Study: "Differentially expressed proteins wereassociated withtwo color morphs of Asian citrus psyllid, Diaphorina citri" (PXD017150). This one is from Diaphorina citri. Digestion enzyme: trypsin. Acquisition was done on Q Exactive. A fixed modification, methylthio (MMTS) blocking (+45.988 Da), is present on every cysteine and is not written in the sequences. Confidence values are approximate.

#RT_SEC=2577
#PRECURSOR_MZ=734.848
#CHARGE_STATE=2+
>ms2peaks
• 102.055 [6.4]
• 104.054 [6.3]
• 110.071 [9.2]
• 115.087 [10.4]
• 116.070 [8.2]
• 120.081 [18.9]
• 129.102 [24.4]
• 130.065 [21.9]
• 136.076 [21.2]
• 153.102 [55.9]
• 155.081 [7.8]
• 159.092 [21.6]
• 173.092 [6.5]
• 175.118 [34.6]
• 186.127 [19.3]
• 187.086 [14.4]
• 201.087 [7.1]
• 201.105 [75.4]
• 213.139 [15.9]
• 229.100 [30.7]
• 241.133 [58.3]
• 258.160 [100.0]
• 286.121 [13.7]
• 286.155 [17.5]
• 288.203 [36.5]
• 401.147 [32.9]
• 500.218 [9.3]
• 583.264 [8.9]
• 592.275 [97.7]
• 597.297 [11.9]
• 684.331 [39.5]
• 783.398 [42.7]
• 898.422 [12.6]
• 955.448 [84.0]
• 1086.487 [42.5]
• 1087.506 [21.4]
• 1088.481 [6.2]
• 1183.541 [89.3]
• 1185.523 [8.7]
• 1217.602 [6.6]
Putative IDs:
  WVPMGDVSGTYTR - 0.99
Bonds covered: 8 of 12
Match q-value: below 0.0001
Observed mass: 1467.681 Da
Order not fixed by the main ion series: W1-V2, G9-T12
Peak labels:
* 104.054 = imm. M
* 136.076 = imm. Y
* 159.092 = imm. W
* 175.118 = y1
* 201.105 = internal-PM-CO
* 229.100 = internal-PM
* 258.160 = a2
* 286.121 = internal-PMG
* 286.155 = b2
* 401.147 = internal-PMGD
* 500.218 = internal-PMGDV
* 583.264 = y11-H2O(2+)
* 592.275 = y11(2+)
* 597.297 = y5
* 684.331 = y6
* 783.398 = y7
* 898.422 = y8
* 955.448 = y9
* 1086.487 = y10
* 1183.541 = y11